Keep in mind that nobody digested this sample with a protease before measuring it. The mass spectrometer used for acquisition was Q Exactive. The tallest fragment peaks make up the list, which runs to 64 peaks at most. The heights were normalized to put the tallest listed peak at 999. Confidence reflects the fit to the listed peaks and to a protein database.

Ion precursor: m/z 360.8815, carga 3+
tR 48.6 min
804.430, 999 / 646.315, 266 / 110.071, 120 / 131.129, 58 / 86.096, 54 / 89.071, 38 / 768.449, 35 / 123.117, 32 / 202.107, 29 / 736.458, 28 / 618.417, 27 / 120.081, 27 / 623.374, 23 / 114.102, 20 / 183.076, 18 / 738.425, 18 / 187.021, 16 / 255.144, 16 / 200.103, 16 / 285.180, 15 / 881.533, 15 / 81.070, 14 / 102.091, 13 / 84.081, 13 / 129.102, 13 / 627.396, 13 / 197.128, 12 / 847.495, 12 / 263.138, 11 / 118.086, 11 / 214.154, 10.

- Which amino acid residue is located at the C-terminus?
  V = valine.

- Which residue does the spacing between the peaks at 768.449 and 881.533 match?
  Here the gap is 113.084, a match for leucine or isoleucine (L/I) with its residue mass of 113.084.

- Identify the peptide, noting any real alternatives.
  AQLPRIFHV (99%)

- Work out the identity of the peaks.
  86.096 = imm. L/I | 110.071 = imm. H | 118.086 = y1 | 120.081 = imm. F | 183.076 = b2-NH3 | 200.103 = b2 | 255.144 = y2 | 768.449 = y6 | 881.533 = y7